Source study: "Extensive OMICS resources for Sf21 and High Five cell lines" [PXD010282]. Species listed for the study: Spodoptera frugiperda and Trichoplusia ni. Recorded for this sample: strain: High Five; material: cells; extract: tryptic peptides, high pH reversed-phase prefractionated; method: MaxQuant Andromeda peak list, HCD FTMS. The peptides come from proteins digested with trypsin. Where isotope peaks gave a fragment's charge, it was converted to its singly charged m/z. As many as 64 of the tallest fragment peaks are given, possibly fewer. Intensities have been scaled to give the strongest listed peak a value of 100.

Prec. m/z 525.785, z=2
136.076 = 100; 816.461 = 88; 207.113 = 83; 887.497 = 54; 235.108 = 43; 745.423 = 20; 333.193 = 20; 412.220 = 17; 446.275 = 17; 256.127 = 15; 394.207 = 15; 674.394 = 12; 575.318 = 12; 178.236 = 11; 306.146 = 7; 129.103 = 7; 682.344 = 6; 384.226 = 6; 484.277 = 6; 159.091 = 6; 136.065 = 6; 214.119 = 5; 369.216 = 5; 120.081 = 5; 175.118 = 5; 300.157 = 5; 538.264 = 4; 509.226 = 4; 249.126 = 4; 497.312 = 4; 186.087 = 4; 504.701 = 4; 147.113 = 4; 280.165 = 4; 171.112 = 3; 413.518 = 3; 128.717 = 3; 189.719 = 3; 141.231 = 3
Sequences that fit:
#1 YAAAVELWK, 0.99
Molecular formula: C51H75N11O13
Theoretical neutral mass: 1049.5546 Da
Backbone bonds with an ion: 7 of 8
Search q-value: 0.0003
Protein match: Nesprin-1-like isoform X1 (LOC113497210, A0A7E5VVT2)
Residues: 14927-14935
Organism: Trichoplusia ni
Measured neutral mass: 1049.555 Da
Residues whose order the peaks leave open: A4-V5
Assigned peaks:
ion	m/z
y1-H2O	129.103
imm. Y	136.076
y1	147.113
imm. W	159.091
int. AV	171.112
a2	207.113
int. AAA	214.119
b2	235.108
int. AVE	300.157
b3	306.146
y2	333.193
y3	446.275
y4	575.318
y6	745.423
y7	816.461
y8	887.497